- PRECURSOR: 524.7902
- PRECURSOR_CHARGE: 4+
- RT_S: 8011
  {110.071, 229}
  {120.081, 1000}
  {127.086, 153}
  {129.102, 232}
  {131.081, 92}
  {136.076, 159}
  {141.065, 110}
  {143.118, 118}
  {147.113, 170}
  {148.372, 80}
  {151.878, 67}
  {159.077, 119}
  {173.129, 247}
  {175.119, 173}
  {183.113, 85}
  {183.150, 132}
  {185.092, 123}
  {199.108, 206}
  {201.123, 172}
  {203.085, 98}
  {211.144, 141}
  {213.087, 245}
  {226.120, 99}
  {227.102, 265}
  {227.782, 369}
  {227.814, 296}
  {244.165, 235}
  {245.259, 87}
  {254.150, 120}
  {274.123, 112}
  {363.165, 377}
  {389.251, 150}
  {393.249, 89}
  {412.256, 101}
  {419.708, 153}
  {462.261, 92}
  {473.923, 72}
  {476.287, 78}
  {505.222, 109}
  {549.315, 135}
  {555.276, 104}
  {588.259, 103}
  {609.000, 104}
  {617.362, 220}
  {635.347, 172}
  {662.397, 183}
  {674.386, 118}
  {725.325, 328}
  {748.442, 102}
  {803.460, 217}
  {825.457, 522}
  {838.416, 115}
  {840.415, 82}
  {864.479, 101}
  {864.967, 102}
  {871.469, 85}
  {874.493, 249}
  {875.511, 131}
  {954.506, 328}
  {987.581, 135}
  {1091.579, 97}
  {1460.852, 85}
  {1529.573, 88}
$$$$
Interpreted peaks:
* 110.071 = imm. H
* 120.081 = imm. F
* 129.102 = y1-H2O
* 131.081 = a2
* 141.065 = b2-H2O
* 147.113 = y1
* 159.077 = b2
* 244.165 = a3
* 254.150 = b3-H2O
* 389.251 = y3
* 609.000 = y16^3+
* 617.362 = y5
* 725.325 = internal PDFLDH
* 803.460 = y7
* 864.479 = y15^2+
* 874.493 = y8
* 987.581 = y9
Assignment: ASLPDFLDHIIASVVENKK
Probability: 99%
Close rivals: n/a
Precursor mass error: +0.2 ppm | Explained intensity: 35% | Protein match: Lysine-specific demethylase 3B (Kdm3b, Q6ZPY7) | Protein positions: 1331-1349 | Observed mass: 2095.132 Da

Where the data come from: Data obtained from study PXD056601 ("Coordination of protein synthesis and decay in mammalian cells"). The sample comes from Mus musculus. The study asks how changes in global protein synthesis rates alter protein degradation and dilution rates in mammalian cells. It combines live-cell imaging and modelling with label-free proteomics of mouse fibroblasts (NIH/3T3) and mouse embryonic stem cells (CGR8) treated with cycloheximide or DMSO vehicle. The peptides result from digestion with trypsin. Spectra from Orbitrap Exploris 480, fragmentation method HCD.